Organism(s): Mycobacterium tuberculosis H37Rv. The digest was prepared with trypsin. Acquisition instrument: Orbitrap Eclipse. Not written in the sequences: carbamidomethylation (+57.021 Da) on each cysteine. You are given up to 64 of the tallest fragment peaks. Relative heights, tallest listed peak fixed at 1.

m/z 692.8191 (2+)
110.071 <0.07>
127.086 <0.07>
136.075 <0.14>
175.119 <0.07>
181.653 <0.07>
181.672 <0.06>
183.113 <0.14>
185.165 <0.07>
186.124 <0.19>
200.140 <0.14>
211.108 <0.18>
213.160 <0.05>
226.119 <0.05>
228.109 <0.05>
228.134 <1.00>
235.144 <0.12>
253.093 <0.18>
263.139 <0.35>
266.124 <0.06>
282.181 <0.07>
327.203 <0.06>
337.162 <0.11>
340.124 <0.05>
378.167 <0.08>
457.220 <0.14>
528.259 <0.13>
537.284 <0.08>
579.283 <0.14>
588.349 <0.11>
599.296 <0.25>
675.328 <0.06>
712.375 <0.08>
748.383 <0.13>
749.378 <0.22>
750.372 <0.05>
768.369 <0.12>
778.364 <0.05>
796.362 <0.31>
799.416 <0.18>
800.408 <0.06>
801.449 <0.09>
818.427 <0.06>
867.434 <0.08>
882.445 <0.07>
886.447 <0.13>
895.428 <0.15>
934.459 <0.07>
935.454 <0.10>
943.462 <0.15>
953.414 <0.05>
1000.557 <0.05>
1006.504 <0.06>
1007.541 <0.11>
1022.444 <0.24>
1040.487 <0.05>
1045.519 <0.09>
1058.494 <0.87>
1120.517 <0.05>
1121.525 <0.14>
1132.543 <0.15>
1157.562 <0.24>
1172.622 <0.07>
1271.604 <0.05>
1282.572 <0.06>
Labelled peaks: 253.093 is b2, 1132.543 is y9, 136.075 is imm. Y, 1045.519 is y8, 175.119 is y1, 882.445 is y7, 110.071 is imm. H, 340.124 is b3
Best hit: DHSYLGFNEFR - 0.90
Modifications: none
Calculated monoisotopic mass: 1383.6208 Da
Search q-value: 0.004
Protein: Peptide synthetase MbtF (Peptide synthase) (mbtF, O05819)
Protein positions: 337-347
Protein's organism: Mycobacterium tuberculosis
Measured neutral mass: 1383.624 Da
Stretches of unproven order: D1-H2, L5-F10